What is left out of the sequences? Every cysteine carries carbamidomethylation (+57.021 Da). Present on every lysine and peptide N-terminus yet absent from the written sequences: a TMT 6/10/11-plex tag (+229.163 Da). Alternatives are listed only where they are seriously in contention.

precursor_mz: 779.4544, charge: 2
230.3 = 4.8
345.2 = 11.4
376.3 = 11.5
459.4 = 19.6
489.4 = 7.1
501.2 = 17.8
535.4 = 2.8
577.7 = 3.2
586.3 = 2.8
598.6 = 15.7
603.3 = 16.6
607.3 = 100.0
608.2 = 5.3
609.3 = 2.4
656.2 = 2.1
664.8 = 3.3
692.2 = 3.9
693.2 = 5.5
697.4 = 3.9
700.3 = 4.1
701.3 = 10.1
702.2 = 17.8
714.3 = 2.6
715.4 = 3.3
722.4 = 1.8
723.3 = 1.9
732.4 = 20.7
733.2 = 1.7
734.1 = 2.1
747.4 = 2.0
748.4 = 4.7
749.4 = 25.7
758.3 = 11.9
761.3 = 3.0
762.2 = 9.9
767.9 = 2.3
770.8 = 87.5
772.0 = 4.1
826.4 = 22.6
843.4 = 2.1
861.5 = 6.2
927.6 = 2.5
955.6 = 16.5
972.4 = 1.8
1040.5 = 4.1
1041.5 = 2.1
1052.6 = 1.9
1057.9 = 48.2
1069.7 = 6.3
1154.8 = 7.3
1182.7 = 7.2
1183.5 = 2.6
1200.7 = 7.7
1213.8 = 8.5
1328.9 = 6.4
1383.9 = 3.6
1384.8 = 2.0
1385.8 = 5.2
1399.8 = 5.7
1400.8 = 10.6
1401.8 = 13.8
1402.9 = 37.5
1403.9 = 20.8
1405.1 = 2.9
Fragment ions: [(345.2, "b1"), (376.3, "y1"), (489.4, "y2"), (501.2, "b2"), (586.3, "y3-NH3"), (598.6, "b3 or y8-H2O 2+"), (603.3, "y3"), (607.3, "y8 2+"), (697.4, "b4"), (714.3, "y4-H2O"), (715.4, "y4-NH3"), (732.4, "y4"), (733.2, "y4 M+1"), (770.8, "parent-H2O 2+"), (826.4, "b5"), (843.4, "y5-H2O"), (861.5, "y5"), (927.6, "a6"), (955.6, "b6"), (1040.5, "y7-NH3"), (1041.5, "y7-NH3 M+1"), (1052.6, "b7-NH3"), (1057.9, "y7"), (1069.7, "b7"), (1182.7, "b8"), (1213.8, "y8")]
Peptide matches: {"DRPVEENLK": "high"}
Precursor error: +0.9 ppm | Bond coverage: 7 of 8 | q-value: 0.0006 | Protein match: glutamine--tRNA ligase (PAPYR_2615, A0ABQ8URK0) | Organism: Paratrimastix pyriformis | Precursor neutral mass: 1556.894 Da | Order taken from the database: P3-V4

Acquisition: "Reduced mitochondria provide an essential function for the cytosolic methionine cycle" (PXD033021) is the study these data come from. The sample comes from Paratrimastix pyriformis. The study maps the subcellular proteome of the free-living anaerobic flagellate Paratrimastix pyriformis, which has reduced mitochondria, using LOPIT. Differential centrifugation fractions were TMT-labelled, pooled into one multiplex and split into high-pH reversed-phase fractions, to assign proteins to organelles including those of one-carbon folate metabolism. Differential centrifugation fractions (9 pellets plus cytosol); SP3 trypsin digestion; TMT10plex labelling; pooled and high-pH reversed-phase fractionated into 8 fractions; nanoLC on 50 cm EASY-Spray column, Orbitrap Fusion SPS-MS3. Recorded for this sample: material: cells; tmt channels: differential centrifugation subcellular fractions (LOPIT). The proteins underwent trypsin digestion. The instrument in this experiment was Orbitrap Fusion; ions were fragmented by CID. Fragment m/z values are accurate only to about 0.5.